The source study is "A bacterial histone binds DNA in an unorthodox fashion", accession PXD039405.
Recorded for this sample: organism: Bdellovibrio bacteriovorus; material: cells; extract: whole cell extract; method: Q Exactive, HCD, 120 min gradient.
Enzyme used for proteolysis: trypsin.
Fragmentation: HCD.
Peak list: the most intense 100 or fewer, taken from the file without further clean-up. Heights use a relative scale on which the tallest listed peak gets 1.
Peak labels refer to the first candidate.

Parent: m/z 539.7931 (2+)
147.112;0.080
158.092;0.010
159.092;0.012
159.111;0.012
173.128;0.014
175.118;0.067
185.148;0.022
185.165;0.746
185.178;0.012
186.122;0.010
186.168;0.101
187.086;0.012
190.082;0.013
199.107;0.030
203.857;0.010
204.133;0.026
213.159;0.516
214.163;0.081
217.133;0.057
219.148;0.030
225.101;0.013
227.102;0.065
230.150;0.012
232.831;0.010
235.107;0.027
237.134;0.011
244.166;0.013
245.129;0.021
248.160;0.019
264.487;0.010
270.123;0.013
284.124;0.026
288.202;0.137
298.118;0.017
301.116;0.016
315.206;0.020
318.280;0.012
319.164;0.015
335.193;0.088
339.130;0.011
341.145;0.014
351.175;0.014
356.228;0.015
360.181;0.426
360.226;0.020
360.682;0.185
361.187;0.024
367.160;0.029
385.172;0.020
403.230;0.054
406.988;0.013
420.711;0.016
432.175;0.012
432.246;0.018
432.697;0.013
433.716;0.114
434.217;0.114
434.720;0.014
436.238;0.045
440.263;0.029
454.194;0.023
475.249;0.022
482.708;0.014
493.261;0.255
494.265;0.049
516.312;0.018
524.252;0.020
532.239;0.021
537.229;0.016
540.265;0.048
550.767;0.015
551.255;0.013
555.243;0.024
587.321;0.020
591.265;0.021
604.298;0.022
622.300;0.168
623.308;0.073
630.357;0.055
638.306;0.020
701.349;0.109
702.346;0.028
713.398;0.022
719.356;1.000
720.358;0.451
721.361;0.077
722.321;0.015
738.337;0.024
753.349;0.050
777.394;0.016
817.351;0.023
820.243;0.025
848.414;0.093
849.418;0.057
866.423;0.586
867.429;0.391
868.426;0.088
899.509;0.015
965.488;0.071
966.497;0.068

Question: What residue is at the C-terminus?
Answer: Lysine, K.

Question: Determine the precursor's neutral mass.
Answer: Taking the proton mass 1.00728 off the m/z and then multiplying by 2 gives 1077.572 Da.

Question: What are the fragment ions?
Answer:
- y1 +K, 147.112
- y2 +T, 248.160
- y3 +S, 335.193
- y4 +T, 436.238
- y5 +G, 493.261
- y6 +E, 622.300
- y7 +P, 719.356
- y7 2+, 360.181
- y8 +F, 866.423
- y8 2+, 433.716
- y9 +V, 965.488
- b2 +IV, 213.159
- b3 +F, 360.226
- y2-H2O, 230.150
- y5-H2O, 475.249
- y6-H2O, 604.298
- y7-H2O, 701.349
- y7-H2O 2+, 351.175
- y8-H2O, 848.414
- a2, 185.165
- PE-CO internal, 199.107
- FP-CO internal, 217.133
- PE internal, 227.102
- FP internal, 245.129
- PEG internal, 284.124
- PEGT internal, 385.172
- a2 isotope, 186.168
- b2 isotope, 214.163
- y7 2+ isotope, 360.682
- y7 2+ 2nd isotope, 361.187
- y8 2+ isotope, 434.217
- y8 2+ 2nd isotope, 434.720
- y5 isotope, 494.265
- y6 isotope, 623.308
- y7-H2O isotope, 702.346
- y7 isotope, 720.358
- y7 2nd isotope, 721.361
- y8-H2O isotope, 849.418
- y8 isotope, 867.429
- y8 2nd isotope, 868.426
- y9 isotope, 966.497

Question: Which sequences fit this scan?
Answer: IVFPEGTSTK, 0.99

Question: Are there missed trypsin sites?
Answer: None were missed.

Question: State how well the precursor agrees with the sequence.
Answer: From the calculated m/z, 539.7926, an error of +0.9 ppm follows.